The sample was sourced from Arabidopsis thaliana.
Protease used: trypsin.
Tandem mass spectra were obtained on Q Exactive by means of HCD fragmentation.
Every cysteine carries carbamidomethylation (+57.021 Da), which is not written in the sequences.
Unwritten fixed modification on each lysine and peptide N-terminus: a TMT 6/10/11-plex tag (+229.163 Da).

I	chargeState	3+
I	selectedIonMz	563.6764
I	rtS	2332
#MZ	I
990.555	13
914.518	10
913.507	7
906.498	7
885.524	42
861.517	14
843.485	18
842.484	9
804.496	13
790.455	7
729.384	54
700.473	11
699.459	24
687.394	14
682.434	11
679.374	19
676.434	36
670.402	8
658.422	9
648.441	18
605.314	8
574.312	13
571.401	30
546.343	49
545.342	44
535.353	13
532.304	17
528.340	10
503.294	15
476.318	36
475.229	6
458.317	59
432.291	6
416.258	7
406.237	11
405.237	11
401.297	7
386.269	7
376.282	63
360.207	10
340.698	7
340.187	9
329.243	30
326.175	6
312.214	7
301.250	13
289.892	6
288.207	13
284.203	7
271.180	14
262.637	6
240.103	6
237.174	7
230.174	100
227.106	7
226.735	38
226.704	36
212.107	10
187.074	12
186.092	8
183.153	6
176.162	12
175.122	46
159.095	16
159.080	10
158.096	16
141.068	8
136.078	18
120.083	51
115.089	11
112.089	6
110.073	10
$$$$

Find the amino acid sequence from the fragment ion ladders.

With m/z 563.6764 and charge 3+, the precursor has a neutral mass of 1688.007 Da.

Beginning at water plus a proton (19.018), read the y ions from the C-terminus:
y1 175.122: +156.104 = R
y2 288.207: +113.085 = L/I
y3 401.297: +113.090 = L/I
y4 458.317: +57.020 = G
y5 571.401: +113.084 = L/I
y6 699.459: +128.058 = Q
y 885.524: +186.065 = a gap that could be W, or A + D, or E + G
From: last y ion; to: whole peptide (MH+); difference: 803.49 = an unread stretch

Take a proton (1.007) as the start and read the b series from the N-terminus:
b1 329.243: +328.236 = V with the terminal +229.16
b2 476.318: +147.075 = F
b4 676.434: +200.116 = a gap that could be L/I + S, or T + V
b5 804.496: +128.062 = Q
b6 861.517: +57.021 = G
b7 990.555: +129.038 = E

Together the steps give VF[200.116]QGEQLGLLR, with each open stretch written as its mass. Read L as L or I.

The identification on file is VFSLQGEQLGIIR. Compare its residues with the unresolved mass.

The gap of 200.116 is SL, calculated 200.116.
The peptide's calculated mass is 1687.982 Da.

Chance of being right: 0.99
Fragment annotation: imm. R-NH3 112.09; imm. F 120.08; y1-NH3 158.10; GE-CO internal 159.08; y1 175.12; QG internal 186.09; GE internal 187.07; tag ion 230.17; y2-NH3 271.18; LGI internal 284.20; y2 288.21; a1 301.25; b1 329.24; y3 401.30; y11+++ 405.24; y4 458.32; b2 476.32; a3 535.35; b3-H2O 545.34; y5 571.40; a4 648.44; b4-H2O 658.42; b4 676.43; y6-NH3 682.43; y6 699.46; y6 13C 700.47; b5 804.50; b6 861.52; y8 885.52; b7 990.56